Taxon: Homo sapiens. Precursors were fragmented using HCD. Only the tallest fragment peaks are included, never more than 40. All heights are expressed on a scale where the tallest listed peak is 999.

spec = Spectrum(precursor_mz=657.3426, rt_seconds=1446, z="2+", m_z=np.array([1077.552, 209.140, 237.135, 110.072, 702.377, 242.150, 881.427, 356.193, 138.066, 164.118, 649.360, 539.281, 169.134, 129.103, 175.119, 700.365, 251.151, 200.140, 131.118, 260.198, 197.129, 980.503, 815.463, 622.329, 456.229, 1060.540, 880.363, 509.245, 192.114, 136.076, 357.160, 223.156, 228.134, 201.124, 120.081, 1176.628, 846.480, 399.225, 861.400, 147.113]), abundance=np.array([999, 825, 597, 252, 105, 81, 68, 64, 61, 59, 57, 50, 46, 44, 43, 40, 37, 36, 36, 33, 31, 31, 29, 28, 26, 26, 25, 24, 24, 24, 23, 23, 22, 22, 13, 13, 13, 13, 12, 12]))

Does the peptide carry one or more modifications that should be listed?
Yes, it carries carbamidomethylation on C5.

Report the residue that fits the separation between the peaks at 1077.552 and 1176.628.
Gap of 99.076 observed, consistent with residue mass 99.068 for valine (V).

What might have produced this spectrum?
#1 HVPVC(cam)VLGNYR | secure

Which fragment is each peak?
110.072 = immonium H, 136.076 = immonium Y, 169.134 = internal VP-CO, 175.119 = y1, 197.129 = internal VP, 209.140 = a2, 237.135 = b2, 357.160 = internal PVC(cam), 456.229 = internal VPVC(cam), 509.245 = y4, 539.281 = y9 2+, 622.329 = y5, 881.427 = y7, 980.503 = y8, 1060.540 = y9-NH3, 1077.552 = y9, 1176.628 = y10

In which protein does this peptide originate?
Rab-like protein 6 (RABL6, Q3YEC7), residues 168 to 178.

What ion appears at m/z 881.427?
You are looking at y7 at m/z 881.427, which corresponds to the last 7 residues (CVLGNYR), charge 1+.